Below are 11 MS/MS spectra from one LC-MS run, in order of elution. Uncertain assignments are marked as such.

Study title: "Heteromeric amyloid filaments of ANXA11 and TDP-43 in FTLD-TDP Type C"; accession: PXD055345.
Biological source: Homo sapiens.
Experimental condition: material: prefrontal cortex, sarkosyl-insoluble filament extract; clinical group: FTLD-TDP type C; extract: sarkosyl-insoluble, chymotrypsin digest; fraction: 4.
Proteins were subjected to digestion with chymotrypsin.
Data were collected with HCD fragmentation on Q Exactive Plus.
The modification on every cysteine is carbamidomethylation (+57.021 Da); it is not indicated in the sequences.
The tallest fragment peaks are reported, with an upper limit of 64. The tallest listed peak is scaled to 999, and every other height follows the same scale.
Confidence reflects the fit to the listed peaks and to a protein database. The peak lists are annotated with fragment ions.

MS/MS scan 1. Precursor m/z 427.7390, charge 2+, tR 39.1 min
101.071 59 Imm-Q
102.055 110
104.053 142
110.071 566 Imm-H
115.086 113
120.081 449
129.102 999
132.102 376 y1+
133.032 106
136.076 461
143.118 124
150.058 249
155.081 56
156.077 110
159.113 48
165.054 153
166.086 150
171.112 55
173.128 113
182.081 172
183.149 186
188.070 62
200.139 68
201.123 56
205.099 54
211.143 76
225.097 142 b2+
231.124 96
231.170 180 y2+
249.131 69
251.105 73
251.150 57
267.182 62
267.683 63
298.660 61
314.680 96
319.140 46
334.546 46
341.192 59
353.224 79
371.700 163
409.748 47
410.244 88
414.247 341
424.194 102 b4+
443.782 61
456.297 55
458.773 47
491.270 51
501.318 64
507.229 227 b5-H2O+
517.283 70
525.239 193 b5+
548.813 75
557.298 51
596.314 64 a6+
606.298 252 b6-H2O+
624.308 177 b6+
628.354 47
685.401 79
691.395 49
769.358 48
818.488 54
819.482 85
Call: SHAQTVVL - 95%
Modifications: none
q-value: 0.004
Neutral mass: 853.463 Da

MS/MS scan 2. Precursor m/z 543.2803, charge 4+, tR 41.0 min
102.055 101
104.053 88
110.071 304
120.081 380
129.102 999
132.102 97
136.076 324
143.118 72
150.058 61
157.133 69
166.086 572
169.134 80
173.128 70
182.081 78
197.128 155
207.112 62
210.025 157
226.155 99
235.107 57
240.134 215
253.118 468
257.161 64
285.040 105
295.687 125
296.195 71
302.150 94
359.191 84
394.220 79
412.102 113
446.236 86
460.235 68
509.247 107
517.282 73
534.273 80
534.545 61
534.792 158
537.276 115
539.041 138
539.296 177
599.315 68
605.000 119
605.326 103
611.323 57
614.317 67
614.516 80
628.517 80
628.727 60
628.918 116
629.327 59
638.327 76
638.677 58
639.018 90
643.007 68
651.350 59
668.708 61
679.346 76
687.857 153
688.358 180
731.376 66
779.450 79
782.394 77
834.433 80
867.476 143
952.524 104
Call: none found
Neutral mass: 2169.092 Da

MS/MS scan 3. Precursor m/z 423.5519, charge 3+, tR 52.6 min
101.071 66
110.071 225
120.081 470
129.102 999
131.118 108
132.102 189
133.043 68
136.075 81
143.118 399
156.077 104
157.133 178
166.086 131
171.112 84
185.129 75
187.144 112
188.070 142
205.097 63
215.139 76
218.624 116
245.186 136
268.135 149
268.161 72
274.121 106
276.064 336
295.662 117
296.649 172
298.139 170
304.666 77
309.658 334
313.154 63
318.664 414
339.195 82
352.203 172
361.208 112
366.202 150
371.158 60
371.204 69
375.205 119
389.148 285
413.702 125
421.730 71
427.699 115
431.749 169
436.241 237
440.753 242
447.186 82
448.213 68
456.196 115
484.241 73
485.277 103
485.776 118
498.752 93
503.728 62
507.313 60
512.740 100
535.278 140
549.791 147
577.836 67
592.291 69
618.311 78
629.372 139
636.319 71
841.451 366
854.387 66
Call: unassigned
Neutral mass: 1267.634 Da

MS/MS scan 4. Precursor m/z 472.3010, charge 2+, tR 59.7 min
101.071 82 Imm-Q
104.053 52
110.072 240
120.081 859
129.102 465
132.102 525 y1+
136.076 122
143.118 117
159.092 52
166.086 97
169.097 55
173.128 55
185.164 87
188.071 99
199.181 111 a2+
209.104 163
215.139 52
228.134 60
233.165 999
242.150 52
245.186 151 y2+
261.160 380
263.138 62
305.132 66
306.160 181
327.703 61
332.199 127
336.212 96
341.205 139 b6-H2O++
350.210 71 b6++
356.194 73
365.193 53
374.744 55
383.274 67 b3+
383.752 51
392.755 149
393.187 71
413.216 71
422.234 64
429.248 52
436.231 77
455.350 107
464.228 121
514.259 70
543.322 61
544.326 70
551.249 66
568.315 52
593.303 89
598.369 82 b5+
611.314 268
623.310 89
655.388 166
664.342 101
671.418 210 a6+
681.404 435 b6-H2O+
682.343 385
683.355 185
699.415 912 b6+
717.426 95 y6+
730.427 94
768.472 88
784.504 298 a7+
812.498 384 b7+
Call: LLRQSTIL - 90%
Modifications: none
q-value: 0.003
Neutral mass: 942.587 Da

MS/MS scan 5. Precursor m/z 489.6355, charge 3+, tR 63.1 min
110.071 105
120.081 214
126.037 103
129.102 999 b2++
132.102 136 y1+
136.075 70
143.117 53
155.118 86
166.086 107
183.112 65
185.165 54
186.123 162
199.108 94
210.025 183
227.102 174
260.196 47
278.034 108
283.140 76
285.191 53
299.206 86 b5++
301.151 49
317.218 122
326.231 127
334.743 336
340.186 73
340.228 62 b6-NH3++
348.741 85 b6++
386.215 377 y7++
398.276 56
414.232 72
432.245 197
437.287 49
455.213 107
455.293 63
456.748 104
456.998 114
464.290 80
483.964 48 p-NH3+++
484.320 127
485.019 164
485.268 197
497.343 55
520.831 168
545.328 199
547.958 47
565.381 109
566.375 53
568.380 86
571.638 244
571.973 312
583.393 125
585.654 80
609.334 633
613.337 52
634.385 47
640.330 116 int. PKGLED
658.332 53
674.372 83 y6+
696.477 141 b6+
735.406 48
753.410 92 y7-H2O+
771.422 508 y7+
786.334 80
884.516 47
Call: KKLLNVPKGLEDL - 30%; alternatively KKLLNVKPGLEDL - 15%; alternatively none of these - 55%
The order of two neighbouring residues is in doubt.
Neutral mass: 1465.885 Da

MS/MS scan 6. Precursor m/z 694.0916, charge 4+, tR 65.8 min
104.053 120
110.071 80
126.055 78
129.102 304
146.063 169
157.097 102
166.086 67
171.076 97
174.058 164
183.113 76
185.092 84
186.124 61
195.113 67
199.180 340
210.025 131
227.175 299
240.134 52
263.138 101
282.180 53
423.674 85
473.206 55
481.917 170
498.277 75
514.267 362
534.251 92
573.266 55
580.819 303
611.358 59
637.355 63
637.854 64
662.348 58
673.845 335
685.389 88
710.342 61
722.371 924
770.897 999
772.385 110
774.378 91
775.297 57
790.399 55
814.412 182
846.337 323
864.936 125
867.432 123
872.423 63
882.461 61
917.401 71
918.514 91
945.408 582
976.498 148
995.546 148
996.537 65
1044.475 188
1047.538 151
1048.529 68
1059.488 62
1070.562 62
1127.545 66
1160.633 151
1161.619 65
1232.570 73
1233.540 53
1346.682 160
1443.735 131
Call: unassigned
Neutral mass: 2772.337 Da

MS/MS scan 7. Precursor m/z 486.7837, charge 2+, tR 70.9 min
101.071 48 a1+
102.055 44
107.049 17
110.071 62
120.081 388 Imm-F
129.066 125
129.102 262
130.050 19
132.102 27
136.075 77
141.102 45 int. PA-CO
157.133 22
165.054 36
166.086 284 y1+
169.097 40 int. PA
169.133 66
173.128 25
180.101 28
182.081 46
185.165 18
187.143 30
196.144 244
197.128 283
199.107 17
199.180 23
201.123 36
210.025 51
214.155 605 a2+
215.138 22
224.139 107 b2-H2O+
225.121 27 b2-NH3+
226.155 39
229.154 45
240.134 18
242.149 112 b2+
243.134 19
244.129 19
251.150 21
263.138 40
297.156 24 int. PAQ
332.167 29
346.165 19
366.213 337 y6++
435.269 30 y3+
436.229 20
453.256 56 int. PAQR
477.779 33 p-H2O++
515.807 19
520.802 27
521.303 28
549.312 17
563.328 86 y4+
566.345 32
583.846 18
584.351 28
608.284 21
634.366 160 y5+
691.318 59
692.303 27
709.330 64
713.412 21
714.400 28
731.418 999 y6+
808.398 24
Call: QIPAQRLF - 95%
Modifications: none
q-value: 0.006
Neutral mass: 971.553 Da

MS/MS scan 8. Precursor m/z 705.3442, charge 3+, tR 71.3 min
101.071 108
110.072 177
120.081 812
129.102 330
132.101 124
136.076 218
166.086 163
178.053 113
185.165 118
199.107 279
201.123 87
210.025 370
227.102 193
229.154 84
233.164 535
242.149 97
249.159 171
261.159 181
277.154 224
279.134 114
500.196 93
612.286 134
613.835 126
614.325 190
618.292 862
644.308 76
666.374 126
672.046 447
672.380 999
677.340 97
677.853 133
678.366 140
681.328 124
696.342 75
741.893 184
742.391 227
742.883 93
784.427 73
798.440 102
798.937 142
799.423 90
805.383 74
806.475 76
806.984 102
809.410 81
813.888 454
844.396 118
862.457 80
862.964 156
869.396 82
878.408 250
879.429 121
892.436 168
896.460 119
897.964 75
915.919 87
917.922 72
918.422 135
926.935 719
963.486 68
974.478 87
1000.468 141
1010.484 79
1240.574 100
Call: unidentified
Neutral mass: 2113.011 Da

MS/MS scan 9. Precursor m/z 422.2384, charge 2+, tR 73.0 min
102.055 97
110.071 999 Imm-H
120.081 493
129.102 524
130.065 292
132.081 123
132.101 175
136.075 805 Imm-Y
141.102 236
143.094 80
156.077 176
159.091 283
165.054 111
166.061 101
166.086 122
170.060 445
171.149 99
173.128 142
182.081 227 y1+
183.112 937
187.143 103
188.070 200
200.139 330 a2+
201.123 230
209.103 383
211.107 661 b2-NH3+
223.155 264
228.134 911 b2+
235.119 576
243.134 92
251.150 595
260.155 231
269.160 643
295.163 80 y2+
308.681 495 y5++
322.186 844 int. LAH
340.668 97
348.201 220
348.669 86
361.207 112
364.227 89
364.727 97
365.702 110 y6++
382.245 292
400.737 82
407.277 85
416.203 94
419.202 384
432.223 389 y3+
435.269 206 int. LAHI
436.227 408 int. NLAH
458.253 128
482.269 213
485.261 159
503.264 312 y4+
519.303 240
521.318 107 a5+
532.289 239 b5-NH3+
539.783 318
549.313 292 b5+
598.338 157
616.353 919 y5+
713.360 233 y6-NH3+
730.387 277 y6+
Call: LNLAHIY - 95%
Modifications: none
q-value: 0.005
Neutral mass: 842.462 Da

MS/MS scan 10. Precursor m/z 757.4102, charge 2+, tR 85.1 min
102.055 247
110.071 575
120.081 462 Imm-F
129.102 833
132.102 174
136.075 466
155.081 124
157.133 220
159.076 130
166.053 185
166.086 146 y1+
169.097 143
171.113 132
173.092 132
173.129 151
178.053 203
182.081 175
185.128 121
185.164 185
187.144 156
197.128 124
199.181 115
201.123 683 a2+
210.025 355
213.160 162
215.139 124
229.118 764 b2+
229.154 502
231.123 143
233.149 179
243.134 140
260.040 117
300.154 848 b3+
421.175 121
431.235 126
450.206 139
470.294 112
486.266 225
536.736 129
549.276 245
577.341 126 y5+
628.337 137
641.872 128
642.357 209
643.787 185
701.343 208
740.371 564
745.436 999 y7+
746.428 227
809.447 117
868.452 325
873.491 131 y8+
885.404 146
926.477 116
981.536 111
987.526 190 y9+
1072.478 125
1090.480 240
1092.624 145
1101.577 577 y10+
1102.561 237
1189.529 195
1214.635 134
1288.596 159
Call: DIAINNQPAGRVVF - 99%
Modifications: none
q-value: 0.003
Neutral mass: 1512.806 Da
Probable second peptide in the scan: LRDSAVMDDSVVIPSHQVSTL (3+), giving 132.102: y1+; 233.149: y2+; 642.357: b6+; 868.452: y8+; 981.536: y9+; 1090.480: b10+

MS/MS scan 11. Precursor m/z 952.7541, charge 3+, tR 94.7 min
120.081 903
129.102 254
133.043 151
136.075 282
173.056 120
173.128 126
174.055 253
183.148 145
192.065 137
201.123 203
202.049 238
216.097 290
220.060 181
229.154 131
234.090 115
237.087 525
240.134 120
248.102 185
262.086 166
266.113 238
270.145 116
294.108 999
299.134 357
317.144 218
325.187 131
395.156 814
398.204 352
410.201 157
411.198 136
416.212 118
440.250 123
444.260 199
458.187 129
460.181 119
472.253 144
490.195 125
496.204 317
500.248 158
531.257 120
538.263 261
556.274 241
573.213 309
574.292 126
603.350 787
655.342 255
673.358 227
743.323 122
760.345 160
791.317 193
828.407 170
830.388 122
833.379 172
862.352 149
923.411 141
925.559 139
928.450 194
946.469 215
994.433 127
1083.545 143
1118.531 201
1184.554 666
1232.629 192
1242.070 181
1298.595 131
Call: unknown
Neutral mass: 2855.240 Da